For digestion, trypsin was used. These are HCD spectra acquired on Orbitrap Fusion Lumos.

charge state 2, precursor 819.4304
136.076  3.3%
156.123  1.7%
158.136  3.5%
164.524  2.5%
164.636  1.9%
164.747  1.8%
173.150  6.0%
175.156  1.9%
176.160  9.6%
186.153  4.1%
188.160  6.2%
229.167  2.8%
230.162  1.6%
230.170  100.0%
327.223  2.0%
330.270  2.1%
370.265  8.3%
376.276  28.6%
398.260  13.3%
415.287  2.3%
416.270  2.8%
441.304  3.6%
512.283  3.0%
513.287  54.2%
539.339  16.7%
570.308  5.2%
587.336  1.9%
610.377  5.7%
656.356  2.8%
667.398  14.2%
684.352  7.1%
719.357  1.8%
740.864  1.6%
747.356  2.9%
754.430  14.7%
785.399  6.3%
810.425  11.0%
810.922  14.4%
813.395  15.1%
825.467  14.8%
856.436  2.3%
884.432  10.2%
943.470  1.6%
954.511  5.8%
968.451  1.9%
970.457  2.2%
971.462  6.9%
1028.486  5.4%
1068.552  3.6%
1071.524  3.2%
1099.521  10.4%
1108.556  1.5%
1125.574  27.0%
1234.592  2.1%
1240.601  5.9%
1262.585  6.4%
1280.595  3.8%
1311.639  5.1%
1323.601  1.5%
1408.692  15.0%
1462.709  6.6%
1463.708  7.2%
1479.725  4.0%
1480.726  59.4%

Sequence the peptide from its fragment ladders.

At charge 2+, a precursor m/z of 819.4304 gives a neutral mass of 1636.846 Da.

Reading the y ions from the C-terminus, with water plus a proton (19.018) as the start:
y1 376.276: +357.258 = K(+229.16)
y2 539.339: +163.063 = Y
y3 610.377: +71.038 = A
y4 667.398: +57.021 = G
y5 754.430: +87.032 = S
y6 825.467: +71.037 = A
y7 954.511: +129.044 = E
y8 1068.552: +114.041 = N
y9 1125.574: +57.022 = G
y10 1240.601: +115.027 = D
y11 1311.639: +71.038 = A
Going from the last y ion to the whole peptide (MH+): 326.21 = P with the terminal +229.16

b series, read from the N-terminus, starting from a proton (1.007):
b1 327.223: +326.216 = P with the terminal +229.16
b2 398.260: +71.037 = A
b3 513.287: +115.027 = D
b4 570.308: +57.021 = G
b5 684.352: +114.044 = N
b6 813.395: +129.043 = E
b7 884.432: +71.037 = A
b8 971.462: +87.030 = S
b9 1028.486: +57.024 = G
b10 1099.521: +71.035 = A
b11 1262.585: +163.064 = Y
Taking water and the last b ion from MH+ leaves 357.26 = K(+229.16)

Match = [+229.1629]-PADGNEASGAYK[+229.1629], mass (calc.) = 1636.846 Da.

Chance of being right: 99%
Peak annotations: 376.276 (y1 +K[+229.1629]); 539.339 (y2 +Y); 610.377 (y3 +A); 667.398 (y4 +G); 754.430 (y5 +S); 825.467 (y6 +A); 954.511 (y7 +E); 1068.552 (y8 +N); 1125.574 (y9 +G); 1240.601 (y10 +D); 1311.639 (y11 +A); 327.223 (b1 +[+229.1629]-P); 398.260 (b2 +A); 513.287 (b3 +D); 570.308 (b4 +G); 684.352 (b5 +N); 813.395 (b6 +E); 884.432 (b7 +A); 971.462 (b8 +S); 1028.486 (b9 +G); 1099.521 (b10 +A); 1262.585 (b11 +Y); 1108.556 (y9-NH3); 370.265 (a2); 656.356 (a5); 785.399 (a6); 856.436 (a7); 943.470 (a8); 1071.524 (a10); 1234.592 (a11); 810.425 (precursor-H2O 2+); 810.922 (precursor-NH3 2+); 136.076 (Y immonium); 230.170 (tag ion)